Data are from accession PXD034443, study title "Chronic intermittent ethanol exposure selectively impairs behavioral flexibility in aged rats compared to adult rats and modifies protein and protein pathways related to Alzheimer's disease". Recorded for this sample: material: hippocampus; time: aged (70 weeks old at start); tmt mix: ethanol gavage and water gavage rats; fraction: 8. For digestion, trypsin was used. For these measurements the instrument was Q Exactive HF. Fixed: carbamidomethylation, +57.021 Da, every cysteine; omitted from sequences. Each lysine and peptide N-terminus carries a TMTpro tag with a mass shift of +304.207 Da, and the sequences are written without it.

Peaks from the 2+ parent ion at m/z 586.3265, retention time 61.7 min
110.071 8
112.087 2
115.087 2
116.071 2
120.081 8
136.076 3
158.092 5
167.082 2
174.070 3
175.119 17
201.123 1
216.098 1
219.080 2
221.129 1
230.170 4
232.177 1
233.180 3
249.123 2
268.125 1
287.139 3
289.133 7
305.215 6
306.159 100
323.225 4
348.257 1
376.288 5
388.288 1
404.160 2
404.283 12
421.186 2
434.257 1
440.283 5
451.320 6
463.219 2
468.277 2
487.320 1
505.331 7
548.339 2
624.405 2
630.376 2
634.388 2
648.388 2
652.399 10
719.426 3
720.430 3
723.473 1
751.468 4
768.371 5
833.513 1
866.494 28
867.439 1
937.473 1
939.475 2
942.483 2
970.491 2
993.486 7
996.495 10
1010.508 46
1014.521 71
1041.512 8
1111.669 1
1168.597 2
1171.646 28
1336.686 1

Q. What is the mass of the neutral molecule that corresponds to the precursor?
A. 1170.638 Da = 2 × (m/z − 1.00728).

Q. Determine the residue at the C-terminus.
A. It is arginine (R).

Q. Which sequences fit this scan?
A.
#1 VTFVDMR (firm)

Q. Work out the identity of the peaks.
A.
112.087  imm. R-NH3
120.081  imm. F
158.092  y1-NH3
175.119  y1
221.129  int. TF-CO
249.123  int. TF
289.133  y2-NH3
305.215  whole tag
306.159  y2
376.288  a1
404.160  y3-NH3
404.283  b1
421.186  y3
463.219  int. TFVD
487.320  b2-H2O
505.331  b2
624.405  a3
634.388  b3-H2O
652.399  b3
723.473  a4
751.468  b4
768.371  y6
866.494  b5
1171.646  parent

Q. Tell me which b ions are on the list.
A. b1, b2, b3, b4 and b5.

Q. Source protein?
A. Thrombospondin type-1 domain-containing protein 7A (Thsd7a, F1MA97), residues 1098 to 1104.

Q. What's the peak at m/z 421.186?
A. What appears at m/z 421.186 is y3, namely the last 3 residues (DMR), charge 1+.